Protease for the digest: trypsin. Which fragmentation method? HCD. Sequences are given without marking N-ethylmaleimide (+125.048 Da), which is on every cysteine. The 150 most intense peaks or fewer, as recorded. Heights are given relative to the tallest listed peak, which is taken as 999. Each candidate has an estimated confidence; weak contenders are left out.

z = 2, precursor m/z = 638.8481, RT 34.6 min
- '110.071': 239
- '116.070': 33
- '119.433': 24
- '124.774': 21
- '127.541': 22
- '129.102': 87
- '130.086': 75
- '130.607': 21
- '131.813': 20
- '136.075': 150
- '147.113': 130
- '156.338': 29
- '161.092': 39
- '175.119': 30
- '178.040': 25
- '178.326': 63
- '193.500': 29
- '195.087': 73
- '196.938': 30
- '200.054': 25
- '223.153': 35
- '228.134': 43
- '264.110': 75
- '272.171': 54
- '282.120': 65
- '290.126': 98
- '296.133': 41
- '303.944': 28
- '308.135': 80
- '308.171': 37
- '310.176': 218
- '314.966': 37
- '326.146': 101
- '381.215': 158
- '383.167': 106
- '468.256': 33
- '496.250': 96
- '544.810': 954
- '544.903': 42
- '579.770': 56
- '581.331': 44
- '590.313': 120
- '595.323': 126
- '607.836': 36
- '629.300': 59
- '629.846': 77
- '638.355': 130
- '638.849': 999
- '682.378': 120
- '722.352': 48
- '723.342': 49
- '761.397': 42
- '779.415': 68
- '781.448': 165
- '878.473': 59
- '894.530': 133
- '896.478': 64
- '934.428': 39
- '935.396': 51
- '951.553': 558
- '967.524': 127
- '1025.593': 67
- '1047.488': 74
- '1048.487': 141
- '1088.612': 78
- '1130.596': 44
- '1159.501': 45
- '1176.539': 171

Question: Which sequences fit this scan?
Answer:
* STHGLVTTVAYK, probability 0.99

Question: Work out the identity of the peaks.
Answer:
ion	m/z
y1	147.11
y2	310.18
y3	381.22
y5	581.33
y6	682.38
y7	781.45
y8	894.53
y9	951.55
y10	1088.61
y10^2	544.81
b3	326.15
b4	383.17
b5	496.25
b6	595.32
b9	896.48
b10	967.52
b11	1130.60
y1-H2O	129.10
y1-NH3	130.09
b3-H2O	308.14
b9-H2O	878.47
a2	161.09
a5	468.26
p-H2O^2	629.85
p^2	638.85
internal HG	195.09
internal THG	296.13
internal HGL	308.17
imm. H	110.07
imm. Y	136.08

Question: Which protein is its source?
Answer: glycerol kinase (Rt10032_c13g4989, A0A511KKR1, Rhodotorula toruloides), residues 337 to 348 (other genes whose proteins hold it: 2).

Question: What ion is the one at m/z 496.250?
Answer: m/z 496.250 = b5; the first 5 residues (STHGL), charge 1+.